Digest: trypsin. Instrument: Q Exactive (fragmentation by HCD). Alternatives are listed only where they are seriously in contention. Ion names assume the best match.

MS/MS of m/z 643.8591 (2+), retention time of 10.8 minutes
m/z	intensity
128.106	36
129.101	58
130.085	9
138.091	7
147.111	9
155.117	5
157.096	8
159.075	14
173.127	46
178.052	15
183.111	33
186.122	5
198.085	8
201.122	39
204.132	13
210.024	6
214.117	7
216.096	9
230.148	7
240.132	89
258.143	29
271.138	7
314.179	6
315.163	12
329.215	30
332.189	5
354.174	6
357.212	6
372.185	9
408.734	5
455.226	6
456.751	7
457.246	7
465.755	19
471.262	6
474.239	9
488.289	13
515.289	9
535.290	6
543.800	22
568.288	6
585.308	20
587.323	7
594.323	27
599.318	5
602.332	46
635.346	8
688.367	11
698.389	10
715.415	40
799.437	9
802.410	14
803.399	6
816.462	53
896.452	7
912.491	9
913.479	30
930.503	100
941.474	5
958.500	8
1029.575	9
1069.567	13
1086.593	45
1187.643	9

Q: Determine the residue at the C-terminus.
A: Lysine (K).

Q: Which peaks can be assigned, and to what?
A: 930.503 [y_8], 240.132 [b_3-H2O], 129.101 [y_1-H2O], 816.462 [y_7], 602.332 [y_5], 173.127 [a_2], 1086.593 [y_10], 715.415 [y_6], 201.122 [b_2], 183.111 [b_2-H2O], 329.215 [a_4], 913.479 [y_8-NH3], 258.143 [b_3], 594.323 [y_11++], 543.800 [y_10++], 585.308 [y_5-NH3], 465.755 [y_8++], 159.075 [int. TG], 204.132 [y_2], 488.289 [y_4], 1069.567 [y_10-NH3], 315.163 [y_3-NH3], 698.389 [y_6-NH3], 216.096 [int. NT], 372.185 [int. TGVN], 912.491 [y_8-H2O], 1029.575 [y_9], 130.085 [y_1-NH3], 147.111 [y_1], 515.289 [y_9++], 1187.643 [y_11], 635.346 [p-NH3++], 157.096 [int. GV], 198.085 [int. NT-H2O], 214.117 [int. VN], 457.246 [y_8-NH3++], 230.148 [a_3], 271.138 [int. GVN], 456.751 [y_8-H2O++], 535.290 [y_10-NH3++], 314.179 [y_3-H2O], 357.212 [b_4], 408.734 [y_7++], 186.122 [y_2-H2O], 332.189 [y_3]

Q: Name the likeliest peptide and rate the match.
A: VTGVNTINRQGK 99%